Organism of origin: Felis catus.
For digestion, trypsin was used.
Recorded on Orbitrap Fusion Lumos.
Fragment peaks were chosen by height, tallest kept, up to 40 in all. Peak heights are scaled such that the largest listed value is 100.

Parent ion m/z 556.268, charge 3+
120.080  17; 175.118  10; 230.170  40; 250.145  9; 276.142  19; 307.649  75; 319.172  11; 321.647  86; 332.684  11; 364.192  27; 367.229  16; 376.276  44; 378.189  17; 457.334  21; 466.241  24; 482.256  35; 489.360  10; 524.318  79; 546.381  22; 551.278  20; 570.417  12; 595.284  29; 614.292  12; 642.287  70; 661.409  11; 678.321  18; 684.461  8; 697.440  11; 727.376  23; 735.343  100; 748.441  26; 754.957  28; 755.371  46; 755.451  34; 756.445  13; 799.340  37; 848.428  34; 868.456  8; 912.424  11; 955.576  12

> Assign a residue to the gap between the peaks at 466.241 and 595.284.
Measured gap 129.043 versus residue mass 129.043: a match to glutamate (E).

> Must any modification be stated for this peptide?
Reportable modification: yes; a TMT 6/10/11-plex tag on the N-terminus, carbamidomethylation on C3 and oxidation on M7.

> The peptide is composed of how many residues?
12 residues.

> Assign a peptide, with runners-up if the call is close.
[TMT6plex]-HDC[Carbamidomethyl]LLGM[Oxidation]EFSGR, probability 99%

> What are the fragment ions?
[(175.118, "y1"), (319.172, "y3"), (466.241, "y4"), (595.284, "y5"), (799.340, "y7"), (912.424, "y8"), (367.229, "b1"), (482.256, "b2"), (642.287, "b3"), (321.647, "b3(2+)"), (755.371, "b4"), (378.189, "b4(2+)"), (868.456, "b5"), (678.321, "y6-CH4SO"), (735.343, "y7-CH4SO"), (848.428, "y8-CH4SO"), (614.292, "a3"), (727.376, "a4"), (120.080, "imm. F"), (230.170, "cleaved tag")]

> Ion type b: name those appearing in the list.
b1, b2, b3, b4 and b5.

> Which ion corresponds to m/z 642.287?
The peak at m/z 642.287 comes from b3, that is, the first 3 residues (HDC), charge 1+.